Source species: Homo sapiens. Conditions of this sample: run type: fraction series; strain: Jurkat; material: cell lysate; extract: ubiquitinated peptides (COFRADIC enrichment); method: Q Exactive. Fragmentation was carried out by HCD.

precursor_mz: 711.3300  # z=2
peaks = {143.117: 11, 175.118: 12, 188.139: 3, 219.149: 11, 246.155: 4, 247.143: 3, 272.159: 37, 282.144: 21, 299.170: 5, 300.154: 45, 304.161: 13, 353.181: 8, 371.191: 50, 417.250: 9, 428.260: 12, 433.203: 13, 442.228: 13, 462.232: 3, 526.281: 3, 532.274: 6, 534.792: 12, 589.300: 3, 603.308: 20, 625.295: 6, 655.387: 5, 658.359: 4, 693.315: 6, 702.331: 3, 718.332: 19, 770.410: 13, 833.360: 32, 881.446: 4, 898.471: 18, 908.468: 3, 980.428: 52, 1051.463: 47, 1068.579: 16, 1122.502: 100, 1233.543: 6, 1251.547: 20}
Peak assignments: y1+ = 175.118 | y2+ = 304.161 | y3+ = 433.203 | y4+ = 532.274 | y5+ = 603.308 | y6+ = 718.332 | y7+ = 833.360 | y8+ = 980.428 | y9+ = 1051.463 | y10+ = 1122.502 | y11+ = 1251.547 | b2+ = 300.154 | b3+ = 371.191 | b4+ = 442.228 | b5+ = 589.300 | y11-H2O+ = 1233.543 | b2-H2O+ = 282.144 | b3-H2O+ = 353.181 | a1+ = 143.117 | a2+ = 272.159
Proposed sequence: (ac)-KEAAFDDAVEER
Estimated confidence: 98%
Calculated mass: 1420.6470 Da; Mass error: -1.1 ppm; Matched intensity: 79%; Backbone bonds with an ion: 11 of 11; Neutral mass: 1420.645 Da; Order not shown by the fragments: none